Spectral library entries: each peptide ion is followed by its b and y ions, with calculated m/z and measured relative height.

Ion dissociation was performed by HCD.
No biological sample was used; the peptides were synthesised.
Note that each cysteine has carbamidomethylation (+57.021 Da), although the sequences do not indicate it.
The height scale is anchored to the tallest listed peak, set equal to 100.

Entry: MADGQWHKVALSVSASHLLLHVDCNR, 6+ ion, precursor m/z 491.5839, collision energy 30
175.119 / 48.3 "y1"
203.085 / 20.8 "b2"
225.100 / 25.7 "y3 2+"
289.162 / 4.3 "y2"
318.112 / 8.3 "b3"
400.677 / 59.6 "y6 2+"
426.224 / 32.8 "y10 3+"
449.193 / 59.5 "y3"
455.235 / 27.8 "y11 3+"
457.219 / 15.6 "y7 2+"
478.914 / 23.1 "y12 3+"
507.925 / 76.4 "y13 3+"
513.761 / 36.8 "y8 2+"
527.250 / 7.0 "b9 2+"
540.947 / 11.6 "y14 3+"
562.769 / 3.6 "b10 2+"
564.219 / 91.1 "y4"
569.958 / 9.8 "y15 3+"
570.303 / 47.6 "y9 2+"
631.332 / 14.4 "y17 3+"
638.833 / 30.3 "y10 2+"
663.288 / 100.0 "y5"
682.349 / 42.1 "y11 2+"
717.867 / 21.7 "y12 2+"
761.383 / 82.0 "y13 2+"
800.347 / 72.2 "y6"
810.917 / 14.9 "y14 2+"
854.433 / 33.1 "y15 2+"
913.431 / 44.1 "y7"
1026.515 / 40.9 "y8"
1139.599 / 17.5 "y9"

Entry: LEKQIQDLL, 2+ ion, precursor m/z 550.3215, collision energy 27
132.102 / 23.2 "y1"
243.134 / 27.6 "b2"
245.186 / 20.7 "y2"
360.213 / 6.3 "y3"
370.719 / 4.5 "b6 2+"
371.229 / 4.9 "b3"
428.232 / 86.0 "b7 2+"
429.258 / 3.9 "y7 2+"
484.774 / 24.8 "b8 2+"
488.271 / 12.5 "y4"
493.779 / 0.7 "y8 2+"
499.287 / 13.1 "b4"
601.356 / 2.5 "y5"
612.372 / 24.3 "b5"
729.414 / 2.0 "y6"
740.430 / 24.7 "b6"
855.457 / 100.0 "b7"
857.509 / 40.1 "y7"
968.541 / 27.9 "b8"
986.552 / 12.8 "y8"

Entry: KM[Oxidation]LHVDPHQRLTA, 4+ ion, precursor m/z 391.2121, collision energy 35
191.103 / 8.6 "y2"
195.114 / 3.3 "b3 2+"
263.644 / 10.5 "b4 2+"
276.138 / 1.6 "b2"
304.187 / 0.7 "y3"
313.178 / 3.4 "b5 2+"
346.189 / 4.8 "y9 3+"
363.206 / 100.0 "y6 2+"
370.692 / 34.0 "b6 2+"
389.222 / 1.9 "b3"
411.733 / 95.4 "y7 2+"
460.288 / 15.0 "y4"
469.246 / 3.1 "y8 2+"
518.780 / 1.7 "y9 2+"
526.281 / 16.9 "b4"
587.310 / 2.0 "y10 2+"
588.346 / 88.2 "y5"
725.405 / 41.5 "y6"
740.376 / 2.5 "b6"
822.458 / 4.3 "y7"
937.485 / 1.2 "y8"

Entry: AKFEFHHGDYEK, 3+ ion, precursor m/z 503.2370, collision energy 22
147.113 / 8.8 "y1"
200.139 / 15.0 "b2"
374.667 / 12.0 "y6 2+"
380.692 / 4.5 "b6 2+"
439.219 / 6.2 "y3"
443.196 / 2.8 "y7 2+"
449.222 / 6.3 "b7 2+"
516.730 / 8.1 "y8 2+"
535.246 / 4.3 "b9 2+"
581.252 / 7.5 "y9 2+"
611.267 / 7.1 "y5"
623.319 / 3.1 "b5"
654.786 / 100.0 "y10 2+"
681.299 / 9.0 "b11 2+"
748.326 / 4.1 "y6"
760.378 / 5.2 "b6"

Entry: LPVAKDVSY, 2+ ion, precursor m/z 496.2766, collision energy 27
182.081 / 12.0 "y1"
211.144 / 10.2 "b2"
269.113 / 9.1 "y2"
310.213 / 2.6 "b3"
381.250 / 1.0 "b4"
391.208 / 0.8 "y7 2+"
405.740 / 1.2 "b8 2+"
439.735 / 100.0 "y8 2+"
611.304 / 3.6 "y5"
624.372 / 1.4 "b6"
682.341 / 22.2 "y6"
723.440 / 4.3 "b7"
781.409 / 24.0 "y7"
810.472 / 5.3 "b8"
878.462 / 14.9 "y8"

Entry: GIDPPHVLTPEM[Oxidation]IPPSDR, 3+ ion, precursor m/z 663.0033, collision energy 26
171.113 / 5.4 "b2"
175.119 / 3.2 "y1"
286.140 / 46.9 "b3"
286.145 / 46.9 "y5 2+"
342.687 / 1.2 "y6 2+"
383.193 / 0.9 "b4"
416.205 / 1.4 "y7 2+"
474.231 / 10.1 "y4"
529.253 / 21.4 "y9 2+"
571.283 / 100.0 "y5"
578.803 / 3.6 "b11 2+"
579.777 / 3.2 "y10 2+"
636.319 / 0.9 "y11 2+"
652.321 / 27.2 "b12 2+"
684.367 / 11.1 "y6"
685.853 / 1.1 "y12 2+"
708.863 / 7.2 "b13 2+"
716.373 / 1.5 "b7"
829.457 / 4.5 "b8"
831.403 / 6.3 "y7"
851.435 / 19.1 "y15 2+"
908.949 / 8.2 "y16 2+"
930.504 / 18.8 "b9"
1057.498 / 1.8 "y9"
1156.600 / 5.2 "b11"
1303.635 / 7.0 "b12"
1416.719 / 5.3 "b13"

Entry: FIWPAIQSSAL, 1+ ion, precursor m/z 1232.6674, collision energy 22
261.160 / 0.6 "b2"
377.203 / 0.3 "y4"
447.239 / 3.9 "b3"
505.262 / 6.3 "y5"
544.292 / 2.6 "b4"
615.329 / 8.9 "b5"
618.346 / 6.1 "y6"
689.383 / 0.2 "y7"
728.413 / 39.4 "b6"
786.436 / 100.0 "y8"
856.472 / 27.3 "b7"
943.504 / 15.4 "b8"
972.515 / 46.9 "y9"
1030.536 / 14.8 "b9"
1085.599 / 0.3 "y10"
1101.573 / 29.9 "b10"

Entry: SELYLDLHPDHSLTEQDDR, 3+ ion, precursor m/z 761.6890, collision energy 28
175.119 / 12.5 "y1"
217.082 / 100.0 "b2"
290.146 / 27.5 "y2"
330.166 / 56.7 "b3"
405.173 / 1.2 "y3"
493.229 / 12.6 "b4"
533.231 / 6.3 "y4"
550.752 / 4.5 "y9 2+"
592.285 / 1.0 "b10 2+"
606.313 / 3.5 "b5"
608.265 / 2.1 "y10 2+"
656.792 / 30.2 "y11 2+"
660.815 / 2.9 "b11 2+"
662.274 / 6.6 "y5"
704.331 / 3.3 "b12 2+"
721.340 / 3.9 "b6"
725.321 / 21.9 "y12 2+"
760.873 / 2.7 "b13 2+"
763.322 / 17.1 "y6"
781.863 / 28.3 "y13 2+"
811.396 / 1.2 "b14 2+"
834.424 / 2.0 "b7"
839.377 / 43.9 "y14 2+"
876.406 / 8.6 "y7"
895.919 / 78.0 "y15 2+"
963.438 / 12.3 "y8"
971.483 / 5.6 "b8"
977.451 / 86.8 "y16 2+"
997.461 / 4.6 "b17 2+"
1033.993 / 55.3 "y17 2+"
1100.497 / 9.7 "y9"
1215.524 / 2.2 "y10"
1312.576 / 29.3 "y11"

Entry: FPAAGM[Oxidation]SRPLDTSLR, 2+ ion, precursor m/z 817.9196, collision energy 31
175.119 / 29.2 "y1"
245.128 / 6.6 "b2"
288.203 / 3.5 "y2"
316.166 / 4.8 "b3"
375.235 / 3.9 "y3"
387.203 / 3.8 "b4"
476.283 / 100.0 "y4"
479.277 / 5.4 "y8 2+"
522.793 / 5.2 "y9 2+"
591.310 / 3.0 "y5"
660.340 / 2.7 "y12 2+"
695.859 / 2.7 "y13 2+"
801.446 / 18.1 "y7"
834.393 / 5.2 "b8"
957.548 / 1.8 "y8"
1159.556 / 33.4 "b11"
1460.720 / 4.3 "b14"

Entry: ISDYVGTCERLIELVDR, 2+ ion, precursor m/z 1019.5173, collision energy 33
175.119 / 56.9 "y1"
201.123 / 1.4 "b2"
290.146 / 5.0 "y2"
316.150 / 11.5 "b3"
389.214 / 3.6 "y3"
479.214 / 5.6 "b4"
502.298 / 20.0 "y4"
507.309 / 6.7 "y8 2+"
571.830 / 0.9 "y9 2+"
578.282 / 3.0 "b5"
631.341 / 5.0 "y5"
651.845 / 1.4 "y10 2+"
702.369 / 3.5 "y11 2+"
704.350 / 1.0 "b12 2+"
730.880 / 4.1 "y12 2+"
744.425 / 3.9 "y6"
768.872 / 1.6 "b13 2+"
780.414 / 4.1 "y13 2+"
825.414 / 0.9 "b14 2+"
857.509 / 6.9 "y7"
861.946 / 100.0 "y14 2+"
919.459 / 6.2 "y15 2+"
962.975 / 2.6 "y16 2+"
1181.526 / 3.3 "b10"
1407.694 / 1.5 "b12"
1536.736 / 5.7 "b13"
1863.916 / 6.3 "b16"

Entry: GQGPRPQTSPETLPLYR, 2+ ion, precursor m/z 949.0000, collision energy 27
175.119 / 100.0 "y1"
496.263 / 52.0 "b5"
548.319 / 47.4 "y4"
618.802 / 16.9 "b12 2+"
675.344 / 13.7 "b13 2+"
723.870 / 13.1 "b14 2+"
762.451 / 76.8 "y6"
827.949 / 22.2 "y14 2+"
856.460 / 16.9 "y15 2+"
909.454 / 30.7 "b9"
988.546 / 30.9 "y8"
1075.578 / 18.6 "y9"
1135.549 / 63.0 "b11"
1236.597 / 11.2 "b12"
1349.681 / 71.9 "b13"
1401.737 / 64.6 "y12"
1722.881 / 37.1 "b16"

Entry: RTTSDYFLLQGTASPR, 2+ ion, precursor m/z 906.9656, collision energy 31
175.119 / 9.5 "y1"
272.172 / 12.6 "y2"
359.204 / 7.0 "y3"
430.241 / 2.8 "y4"
561.263 / 100.0 "b5"
588.310 / 8.6 "y6"
716.369 / 2.7 "y7"
724.326 / 2.6 "b6"
829.453 / 10.6 "y8"
871.394 / 8.9 "b7"
942.537 / 7.5 "y9"
984.479 / 13.3 "b8"
1089.605 / 6.6 "y10"
1097.563 / 11.2 "b9"
1225.621 / 7.6 "b10"
1252.668 / 79.5 "y11"
1383.690 / 3.1 "b12"
1454.727 / 4.3 "y13"
1541.759 / 7.7 "b14"
1656.823 / 2.9 "y15"